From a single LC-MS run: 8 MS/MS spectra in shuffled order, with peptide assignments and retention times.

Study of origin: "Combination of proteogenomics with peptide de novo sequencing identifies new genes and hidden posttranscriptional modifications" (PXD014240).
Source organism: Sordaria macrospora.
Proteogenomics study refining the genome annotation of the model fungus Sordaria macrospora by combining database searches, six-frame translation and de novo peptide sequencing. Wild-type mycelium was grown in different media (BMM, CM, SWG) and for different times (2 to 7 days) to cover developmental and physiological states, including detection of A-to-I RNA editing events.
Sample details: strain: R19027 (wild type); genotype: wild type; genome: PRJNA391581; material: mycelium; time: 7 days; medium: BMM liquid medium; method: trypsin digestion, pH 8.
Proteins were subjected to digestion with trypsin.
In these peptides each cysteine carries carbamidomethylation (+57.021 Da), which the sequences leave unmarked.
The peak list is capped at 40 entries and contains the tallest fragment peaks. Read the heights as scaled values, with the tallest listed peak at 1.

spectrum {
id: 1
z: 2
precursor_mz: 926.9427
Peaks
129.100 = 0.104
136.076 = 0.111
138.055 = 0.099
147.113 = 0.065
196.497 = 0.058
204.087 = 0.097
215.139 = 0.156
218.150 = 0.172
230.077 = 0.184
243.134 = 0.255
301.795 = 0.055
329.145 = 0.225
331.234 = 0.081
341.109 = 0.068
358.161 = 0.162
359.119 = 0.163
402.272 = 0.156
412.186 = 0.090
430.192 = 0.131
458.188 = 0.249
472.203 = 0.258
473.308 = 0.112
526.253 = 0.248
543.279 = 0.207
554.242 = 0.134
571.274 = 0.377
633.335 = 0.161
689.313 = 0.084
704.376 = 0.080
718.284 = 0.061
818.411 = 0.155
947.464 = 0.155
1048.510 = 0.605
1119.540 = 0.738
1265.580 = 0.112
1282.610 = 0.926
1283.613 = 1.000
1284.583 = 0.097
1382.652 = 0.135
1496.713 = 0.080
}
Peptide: IEDNVYATENACAAIAK, confident, 99%
Annotated peaks: y1 147.113 | y2 218.150 | y3 331.234 | y4 402.272 | y5 473.308 | y6 633.335 | y7 704.376 | y8 818.411 | y9 947.464 | y10 1048.510 | y11 1119.540 | y12 1282.610 | b2 243.134 | b3 358.161 | b4 472.203 | b5 571.274 | y12-17 1265.580 | b5-17 554.242 | a2 215.139 | a5 543.279 | int. DN 230.077 | int. DNV 329.145 | int. EDN-18 341.109 | int. EDN 359.119 | int. EDNV 458.188 | immonium Y 136.076 | y12 iso1 1283.613
RT (min): 42.5

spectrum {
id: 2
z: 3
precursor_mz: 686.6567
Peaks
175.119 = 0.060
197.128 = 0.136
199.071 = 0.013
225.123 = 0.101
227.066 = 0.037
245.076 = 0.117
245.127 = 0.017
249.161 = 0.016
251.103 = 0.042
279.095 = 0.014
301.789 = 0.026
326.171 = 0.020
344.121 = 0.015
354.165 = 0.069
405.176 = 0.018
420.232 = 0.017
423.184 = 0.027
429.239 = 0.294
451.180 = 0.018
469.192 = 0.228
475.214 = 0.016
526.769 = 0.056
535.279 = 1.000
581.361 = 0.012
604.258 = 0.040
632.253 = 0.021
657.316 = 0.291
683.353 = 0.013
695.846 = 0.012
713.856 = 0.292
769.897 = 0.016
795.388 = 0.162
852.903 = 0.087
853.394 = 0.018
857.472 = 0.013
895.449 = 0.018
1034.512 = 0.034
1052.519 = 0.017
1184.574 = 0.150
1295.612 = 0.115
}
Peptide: [-17.0265]-QLEDYLEDPDFEIHRR, confident, 99%
Annotated peaks: y1 175.119 | y4 581.361 | y6 857.472 | y6^2+ 429.239 | y8^2+ 535.279 | y9 1184.574 | y10^2+ 657.316 | y11^2+ 713.856 | y12^2+ 795.388 | y13^2+ 852.903 | b2 225.123 | b3 354.165 | b4 469.192 | b5 632.253 | y6-18^2+ 420.232 | y8-17 1052.519 | y8-17^2+ 526.769 | y10-18 1295.612 | b4-18 451.180 | a2 197.128 | a3 326.171 | a5 604.258 | int. ED-18 227.066 | int. ED 245.076 | int. DY-28 251.103 | int. DY 279.095
RT (min): 68.6

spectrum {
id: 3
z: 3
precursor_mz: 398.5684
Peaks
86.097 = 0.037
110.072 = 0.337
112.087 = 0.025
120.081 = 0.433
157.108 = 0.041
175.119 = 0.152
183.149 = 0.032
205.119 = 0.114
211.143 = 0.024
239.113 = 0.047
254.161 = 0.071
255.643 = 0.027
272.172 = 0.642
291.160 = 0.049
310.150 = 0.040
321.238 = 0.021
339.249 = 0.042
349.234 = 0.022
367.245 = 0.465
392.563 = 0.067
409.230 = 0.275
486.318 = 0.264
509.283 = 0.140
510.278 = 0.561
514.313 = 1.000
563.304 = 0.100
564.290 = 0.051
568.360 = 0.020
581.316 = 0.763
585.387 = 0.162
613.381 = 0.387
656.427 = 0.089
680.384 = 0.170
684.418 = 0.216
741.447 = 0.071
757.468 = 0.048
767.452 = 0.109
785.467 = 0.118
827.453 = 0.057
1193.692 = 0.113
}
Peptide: RPIFVATHPR, confident, 99%
Annotated peaks: y1 175.119 | y2 272.172 | y3 409.230 | y3^2+ 205.119 | y4 510.278 | y4^2+ 255.643 | y5 581.316 | y5^2+ 291.160 | y6 680.384 | y7 827.453 | b2 254.161 | b3 367.245 | b4 514.313 | b5 613.381 | b6 684.418 | b7 785.467 | y1-18 157.108 | y5-18 563.304 | y5-17 564.290 | b3-18 349.234 | b7-18 767.452 | a3 339.249 | a4 486.318 | a5 585.387 | a6 656.427 | a7 757.468 | p-18^3+ 392.563 | p 1193.692 | int. PI-28 183.149 | int. PI 211.143 | int. TH 239.113 | int. ATH 310.150 | immonium L/I 86.097 | immonium H 110.072 | immonium R-17 112.087 | immonium F 120.081
RT (min): 10.4

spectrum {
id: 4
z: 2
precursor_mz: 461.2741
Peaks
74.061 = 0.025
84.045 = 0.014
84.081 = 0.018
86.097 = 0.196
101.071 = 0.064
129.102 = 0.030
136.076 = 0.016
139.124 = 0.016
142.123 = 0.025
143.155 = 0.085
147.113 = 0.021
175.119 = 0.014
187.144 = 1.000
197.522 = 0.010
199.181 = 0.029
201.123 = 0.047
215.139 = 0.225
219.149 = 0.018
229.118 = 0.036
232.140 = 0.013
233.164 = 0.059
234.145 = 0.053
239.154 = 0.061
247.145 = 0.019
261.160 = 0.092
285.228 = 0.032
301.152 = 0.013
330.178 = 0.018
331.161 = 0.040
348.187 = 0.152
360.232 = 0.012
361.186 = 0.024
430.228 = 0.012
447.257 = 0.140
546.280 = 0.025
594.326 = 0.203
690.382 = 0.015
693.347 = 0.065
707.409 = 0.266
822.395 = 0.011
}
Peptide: TIIFVNSK, confident, 99%
Annotated peaks: y1 147.113 | y2 234.145 | y3 348.187 | y4 447.257 | y5 594.326 | y6 707.409 | b2 215.139 | y1-18 129.102 | y3-18 330.178 | y3-17 331.161 | y4-17 430.228 | y6-17 690.382 | a1 74.061 | a2 187.144 | int. FV-28 219.149 | int. IF-28 233.164 | int. FV 247.145 | int. IF 261.160 | int. VNS 301.152 | int. FVN 361.186 | immonium K-17 84.081 | immonium L/I 86.097
RT (min): 35.8

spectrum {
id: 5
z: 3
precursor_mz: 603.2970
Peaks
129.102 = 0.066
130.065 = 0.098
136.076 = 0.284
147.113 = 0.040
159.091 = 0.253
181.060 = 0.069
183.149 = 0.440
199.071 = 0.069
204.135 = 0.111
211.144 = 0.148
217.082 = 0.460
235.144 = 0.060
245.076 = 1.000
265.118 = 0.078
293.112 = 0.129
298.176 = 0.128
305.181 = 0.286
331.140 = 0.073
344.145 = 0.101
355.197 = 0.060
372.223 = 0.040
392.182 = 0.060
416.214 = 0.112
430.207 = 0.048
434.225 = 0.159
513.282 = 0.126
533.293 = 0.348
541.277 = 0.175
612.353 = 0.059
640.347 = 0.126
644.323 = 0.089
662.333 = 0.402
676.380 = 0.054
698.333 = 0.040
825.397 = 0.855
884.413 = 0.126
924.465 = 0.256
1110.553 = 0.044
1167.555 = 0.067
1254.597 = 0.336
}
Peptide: DEVPISGWVYEVETGK, confident, 99%
Annotated peaks: y1 147.113 | y2 204.135 | y3 305.181 | y4 434.225 | y5 533.293 | y6 662.333 | y7 825.397 | y8 924.465 | y9 1110.553 | y11 1254.597 | b2 245.076 | b3 344.145 | b7 698.333 | b8 884.413 | y1-18 129.102 | y4-18 416.214 | y6-18 644.323 | a2 217.082 | int. PI-28 183.149 | int. PI 211.144 | int. YE-28 265.118 | int. YE 293.112 | int. PIS 298.176 | int. SGW 331.140 | int. PISG 355.197 | int. VYE 392.182 | int. SGWV 430.207 | int. PISGW 541.277 | int. PISGWV 640.347 | immonium Y 136.076 | immonium W 159.091
RT (min): 82.9

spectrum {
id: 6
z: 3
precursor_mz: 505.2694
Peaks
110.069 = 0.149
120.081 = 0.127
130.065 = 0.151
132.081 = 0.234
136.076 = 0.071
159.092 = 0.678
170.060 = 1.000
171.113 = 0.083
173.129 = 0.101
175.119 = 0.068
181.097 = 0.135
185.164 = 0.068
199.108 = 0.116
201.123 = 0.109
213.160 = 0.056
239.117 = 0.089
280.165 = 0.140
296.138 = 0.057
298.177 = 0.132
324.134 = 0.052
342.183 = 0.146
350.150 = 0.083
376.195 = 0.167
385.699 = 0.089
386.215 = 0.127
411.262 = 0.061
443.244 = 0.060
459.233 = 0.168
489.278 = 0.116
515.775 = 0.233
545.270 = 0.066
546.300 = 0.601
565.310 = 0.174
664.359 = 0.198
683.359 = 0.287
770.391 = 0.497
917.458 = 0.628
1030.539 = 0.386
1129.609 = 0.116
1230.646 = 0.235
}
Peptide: WPTVLFSHGLGGSR, confident, 99%
Annotated peaks: y1 175.119 | y4 376.195 | y5 489.278 | y6 546.300 | y7 683.359 | y7^2+ 342.183 | y8 770.391 | y8^2+ 385.699 | y9 917.458 | y9^2+ 459.233 | y10 1030.539 | y10^2+ 515.775 | y11 1129.609 | y11^2+ 565.310 | y13^2+ 664.359 | y13^3+ 443.244 | int. GL 171.113 | int. TV-28 173.129 | int. PT-18 181.097 | int. VL-28 185.164 | int. PT 199.108 | int. TV 201.123 | int. VL 213.160 | int. PTV-18 280.165 | int. PTV 298.177 | int. PTVL 411.262 | immonium F 120.081 | immonium W 159.092
RT (min): 58.1

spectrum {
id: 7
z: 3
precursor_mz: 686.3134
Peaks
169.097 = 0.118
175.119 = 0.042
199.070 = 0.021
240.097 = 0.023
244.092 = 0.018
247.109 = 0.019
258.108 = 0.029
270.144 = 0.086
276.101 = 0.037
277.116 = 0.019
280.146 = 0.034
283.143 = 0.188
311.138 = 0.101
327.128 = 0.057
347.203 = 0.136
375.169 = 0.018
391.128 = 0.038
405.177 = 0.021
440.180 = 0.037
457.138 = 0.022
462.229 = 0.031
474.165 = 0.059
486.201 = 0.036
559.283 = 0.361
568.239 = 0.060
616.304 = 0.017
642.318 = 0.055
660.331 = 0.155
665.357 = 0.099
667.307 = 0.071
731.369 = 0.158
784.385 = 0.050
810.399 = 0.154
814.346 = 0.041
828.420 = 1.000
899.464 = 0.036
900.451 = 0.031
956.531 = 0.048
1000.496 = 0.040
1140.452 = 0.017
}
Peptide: YFEQVM[+15.9949]QDTAPATPDTAR, confident, 99%
Annotated peaks: y1 175.119 | y3 347.203 | y4 462.229 | y5 559.283 | y5^2+ 280.146 | y6 660.331 | y7 731.369 | y8 828.420 | y9 899.464 | y10 1000.496 | b2 311.138 | b3 440.180 | b4 568.239 | b5 667.307 | b6 814.346 | y6-18 642.318 | a2 283.143 | int. AP 169.097 | int. EQ-18 240.097 | int. QD 244.092 | int. VM[+15.9949] 247.109 | int. EQ 258.108 | int. TAP 270.144 | int. M[+15.9949]Q 276.101 | int. FE 277.116 | int. QVM[+15.9949] 375.169 | int. M[+15.9949]QD 391.128 | int. FEQ 405.177
RT (min): 41.1

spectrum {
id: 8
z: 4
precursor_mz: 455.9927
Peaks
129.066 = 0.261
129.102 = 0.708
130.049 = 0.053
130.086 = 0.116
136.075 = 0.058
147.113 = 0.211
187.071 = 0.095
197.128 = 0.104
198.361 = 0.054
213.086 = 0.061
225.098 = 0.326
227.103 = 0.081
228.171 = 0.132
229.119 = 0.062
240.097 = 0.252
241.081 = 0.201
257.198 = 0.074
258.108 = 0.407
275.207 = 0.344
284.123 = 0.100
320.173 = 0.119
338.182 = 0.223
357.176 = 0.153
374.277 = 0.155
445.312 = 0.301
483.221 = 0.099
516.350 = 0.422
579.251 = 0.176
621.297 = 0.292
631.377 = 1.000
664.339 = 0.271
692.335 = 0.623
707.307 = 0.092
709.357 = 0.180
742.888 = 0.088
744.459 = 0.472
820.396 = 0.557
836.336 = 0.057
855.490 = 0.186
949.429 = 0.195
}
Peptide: LSHPEGAQEQIDAAVKK, confident, 99%
Annotated peaks: y1 147.113 | y2 275.207 | y3 374.277 | y4 445.312 | y5 516.350 | y6 631.377 | y7 744.459 | b3 338.182 | b6 621.297 | b7 692.335 | b8 820.396 | b9 949.429 | y1-18 129.102 | y1-17 130.086 | y2-18 257.198 | y8-17 855.490 | b3-18 320.173 | a7 664.339 | int. GA 129.066 | int. EG 187.071 | int. SH 225.098 | int. PE 227.103 | int. VK 228.171 | int. ID 229.119 | int. QE-18 240.097 | int. QE 258.108 | int. PEG 284.123 | int. QID 357.176 | int. PEGAQ 483.221
RT (min): 19.4